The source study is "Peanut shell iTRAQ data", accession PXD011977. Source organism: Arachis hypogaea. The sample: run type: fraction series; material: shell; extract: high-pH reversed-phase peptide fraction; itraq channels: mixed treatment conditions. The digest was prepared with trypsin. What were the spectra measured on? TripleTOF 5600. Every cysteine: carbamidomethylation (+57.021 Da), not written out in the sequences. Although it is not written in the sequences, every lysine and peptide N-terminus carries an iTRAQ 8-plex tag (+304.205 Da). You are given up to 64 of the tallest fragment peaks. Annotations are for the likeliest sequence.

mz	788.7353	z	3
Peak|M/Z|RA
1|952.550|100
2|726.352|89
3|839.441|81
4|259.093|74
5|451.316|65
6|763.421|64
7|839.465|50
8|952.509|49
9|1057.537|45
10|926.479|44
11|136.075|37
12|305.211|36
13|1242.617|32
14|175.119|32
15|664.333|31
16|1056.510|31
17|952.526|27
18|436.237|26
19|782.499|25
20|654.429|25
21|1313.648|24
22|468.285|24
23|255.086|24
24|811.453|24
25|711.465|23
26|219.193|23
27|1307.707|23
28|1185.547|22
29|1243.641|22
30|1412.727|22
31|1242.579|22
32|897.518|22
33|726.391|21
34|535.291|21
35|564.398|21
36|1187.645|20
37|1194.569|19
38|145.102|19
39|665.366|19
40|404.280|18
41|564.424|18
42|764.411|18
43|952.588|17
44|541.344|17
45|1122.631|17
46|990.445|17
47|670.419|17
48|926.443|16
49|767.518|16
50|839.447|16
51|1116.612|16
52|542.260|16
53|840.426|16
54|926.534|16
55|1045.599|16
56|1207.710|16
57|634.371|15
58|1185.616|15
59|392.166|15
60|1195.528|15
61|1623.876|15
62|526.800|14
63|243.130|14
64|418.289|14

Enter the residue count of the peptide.
Length: 18 residues.

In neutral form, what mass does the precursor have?
2363.184 Da, found by subtracting 1.00728 from the m/z and multiplying the difference by 3.

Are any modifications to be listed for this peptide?
No.

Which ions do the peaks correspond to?
175.119 → y1
436.237 → y3
535.291 → y4
664.333 → y5
763.421 → y6
926.479 → y7
1242.579 → y11
1313.648 → y12
1412.727 → y13
468.285 → b1
726.352 → b3
839.447 → b4
952.526 → b5
1122.631 → b7
1307.707 → b10
811.453 → a4
136.075 → Imm-Y
305.211 → intact tag

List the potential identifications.
1. YEELLVAGGAMYVEVFNR 99%

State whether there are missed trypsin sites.
None were missed.

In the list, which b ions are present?
b1, b3, b4, b5, b7 and b10.

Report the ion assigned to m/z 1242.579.
m/z: 1242.579 | Ion: y11 | Description: the last 11 residues (GGAMYVEVFNR), charge 1+

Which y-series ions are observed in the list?
y1, y3, y4, y5, y6, y7, y11, y12 and y13.